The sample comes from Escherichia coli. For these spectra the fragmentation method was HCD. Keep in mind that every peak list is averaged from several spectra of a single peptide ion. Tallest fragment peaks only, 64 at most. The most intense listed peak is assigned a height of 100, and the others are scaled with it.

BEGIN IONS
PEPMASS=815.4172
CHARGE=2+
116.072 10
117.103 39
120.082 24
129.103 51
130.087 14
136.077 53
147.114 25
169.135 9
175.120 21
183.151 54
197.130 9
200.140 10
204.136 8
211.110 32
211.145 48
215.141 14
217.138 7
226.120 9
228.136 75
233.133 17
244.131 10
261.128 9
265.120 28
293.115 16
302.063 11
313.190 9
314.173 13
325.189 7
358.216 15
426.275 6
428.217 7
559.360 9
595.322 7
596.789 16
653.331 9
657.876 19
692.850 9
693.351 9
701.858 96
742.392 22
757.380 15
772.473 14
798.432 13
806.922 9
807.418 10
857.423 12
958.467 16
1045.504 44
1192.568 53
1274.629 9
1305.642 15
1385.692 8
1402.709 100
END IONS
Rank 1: VQPLFSTDFYREK [99%]
Modified residues: none | Molecular formula: C76H112N18O22 | Theoretical neutral mass: 1628.8199 Da | Residues whose order the peaks leave open: V1-Q2, Y10-E12
Marked peaks: 120.082 -> F immonium, 129.103 -> y1-H2O+, 130.087 -> y1-NH3+, 136.077 -> Y immonium, 147.114 -> y1+, 183.151 -> int(PL-CO), 200.140 -> a2+, 211.110 -> b2-NH3+, 211.145 -> int(PL), 226.120 -> int(QP), 228.136 -> b2+, 325.189 -> b3+, 358.216 -> int(PLF), 595.322 -> y4+, 596.789 -> y9++, 653.331 -> y10++, 692.850 -> y11-H2O++, 693.351 -> y11-NH3++, 701.858 -> y11++, 742.392 -> y5+, 757.380 -> y12-NH3++, 857.423 -> y6+, 958.467 -> y7+, 1045.504 -> y8+, 1192.568 -> y9+, 1385.692 -> y11-NH3+, 1402.709 -> y11+